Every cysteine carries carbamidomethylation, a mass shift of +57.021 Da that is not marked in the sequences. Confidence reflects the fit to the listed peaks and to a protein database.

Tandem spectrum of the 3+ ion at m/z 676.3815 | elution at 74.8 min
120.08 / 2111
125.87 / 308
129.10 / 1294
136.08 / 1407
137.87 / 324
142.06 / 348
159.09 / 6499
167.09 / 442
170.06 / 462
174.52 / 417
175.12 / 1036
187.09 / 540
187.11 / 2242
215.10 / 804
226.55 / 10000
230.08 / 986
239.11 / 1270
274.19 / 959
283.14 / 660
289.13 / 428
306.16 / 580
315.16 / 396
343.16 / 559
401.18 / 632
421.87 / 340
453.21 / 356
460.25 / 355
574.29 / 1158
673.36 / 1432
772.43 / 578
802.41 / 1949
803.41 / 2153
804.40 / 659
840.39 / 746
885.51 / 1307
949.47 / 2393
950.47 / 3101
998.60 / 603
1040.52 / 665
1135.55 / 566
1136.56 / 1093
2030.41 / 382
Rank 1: THLSALYDKLLEQNLLR
Estimated confidence: probable
Modified residues: none; Elemental formula: C91H151N25O27; Precursor mass error: +0.8 ppm; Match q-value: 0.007; Order taken from the database: T1-H2, L3-K9, E12-L16
Peak identities: 136.08: imm. Y; 885.51: y7; 239.11: b2; 175.12: y1; 998.60: y8; 772.43: y6
Likely co-fragmented peptide: DVWFEVNGEVR, 2+, precursor 675.33. Ions: 215.10: b2; 274.19: y2; 401.18: b3; 460.25: y4; 574.29: y5; 673.36: y6; 949.47: y8; 1135.55: y9

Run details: Biological source: Fomitopsis pinicola. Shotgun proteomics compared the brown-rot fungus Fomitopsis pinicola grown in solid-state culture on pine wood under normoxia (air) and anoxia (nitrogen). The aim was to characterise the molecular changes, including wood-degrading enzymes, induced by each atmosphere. Protease: trypsin. Run on Orbitrap Exploris 480.